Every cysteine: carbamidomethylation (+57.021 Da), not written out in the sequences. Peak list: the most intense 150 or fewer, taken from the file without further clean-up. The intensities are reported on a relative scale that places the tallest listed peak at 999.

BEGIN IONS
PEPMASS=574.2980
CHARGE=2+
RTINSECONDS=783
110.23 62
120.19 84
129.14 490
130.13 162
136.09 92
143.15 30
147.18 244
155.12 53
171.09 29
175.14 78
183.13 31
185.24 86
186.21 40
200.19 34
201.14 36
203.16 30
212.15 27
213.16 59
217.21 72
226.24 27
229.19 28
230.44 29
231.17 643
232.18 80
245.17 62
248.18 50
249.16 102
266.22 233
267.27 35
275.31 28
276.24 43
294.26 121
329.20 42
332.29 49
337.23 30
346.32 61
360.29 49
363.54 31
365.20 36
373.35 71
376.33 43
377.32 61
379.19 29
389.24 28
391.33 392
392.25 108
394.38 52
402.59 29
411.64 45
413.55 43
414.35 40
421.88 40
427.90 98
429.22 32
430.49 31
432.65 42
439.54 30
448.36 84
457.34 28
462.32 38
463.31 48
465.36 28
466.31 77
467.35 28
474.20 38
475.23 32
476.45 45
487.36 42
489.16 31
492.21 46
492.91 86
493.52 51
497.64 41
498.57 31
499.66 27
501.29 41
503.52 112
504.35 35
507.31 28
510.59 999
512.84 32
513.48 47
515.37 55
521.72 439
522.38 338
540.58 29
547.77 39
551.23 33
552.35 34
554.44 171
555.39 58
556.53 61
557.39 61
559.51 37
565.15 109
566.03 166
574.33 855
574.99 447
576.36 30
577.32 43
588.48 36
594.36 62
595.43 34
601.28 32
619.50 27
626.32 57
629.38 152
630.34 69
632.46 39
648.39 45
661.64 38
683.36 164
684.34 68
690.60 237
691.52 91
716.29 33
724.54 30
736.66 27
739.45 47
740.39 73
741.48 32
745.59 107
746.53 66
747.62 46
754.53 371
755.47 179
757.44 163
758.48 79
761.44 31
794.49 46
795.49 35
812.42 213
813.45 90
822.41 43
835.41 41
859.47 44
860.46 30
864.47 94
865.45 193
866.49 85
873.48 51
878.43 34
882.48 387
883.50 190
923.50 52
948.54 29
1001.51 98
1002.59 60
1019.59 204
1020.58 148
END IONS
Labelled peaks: y1 147.18 | y2 294.26 | y3 391.33 | y4 554.44 | y5 683.36 | y6 754.53 | y7 882.48 | y8 1019.59 | y8²⁺ 510.59 | b2 266.22 | b3 394.38 | b4 465.36 | b5 594.36 | b6 757.44 | b7²⁺ 427.90 | b8 1001.51 | y1-H2O 129.14 | y2-H2O 276.24 | y7-H2O 864.47 | y7-NH3 865.45 | b2-H2O 248.18 | b2-NH3 249.16 | b3-H2O 376.33 | b3-NH3 377.32 | b4-NH3 448.36 | b5-H2O 576.36 | b5-NH3 577.32 | b6-H2O 739.45 | b6-NH3 740.39 | immonium H 110.23 | immonium F 120.19 | immonium Y 136.09 | y3+i 392.25 | y4+i 555.39 | y5+i 684.34 | b6-NH3+i 741.48 | y6+i 755.47 | b6+i 758.48 | y7-NH3+i 866.49 | y7+i 883.50 | y8+i 1020.58
Top candidate: KHQAEYPFK - almost certain, 99%
PTMs: none; Elemental formula: C54H78N14O14; Monoisotopic mass: 1146.5822 Da; Mass error: -0.6 ppm; Backbone bonds with an ion: 8 of 8; Precursor neutral mass: 1146.581 Da

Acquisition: The sample under study is from Exaiptasia diaphana. Sample details: material: host tissue fraction (symbionts removed). The proteins had been digested by trypsin. Data were collected with HCD fragmentation on Orbitrap Fusion Lumos. Fragments were measured at unit resolution, so match them within 0.5 m/z.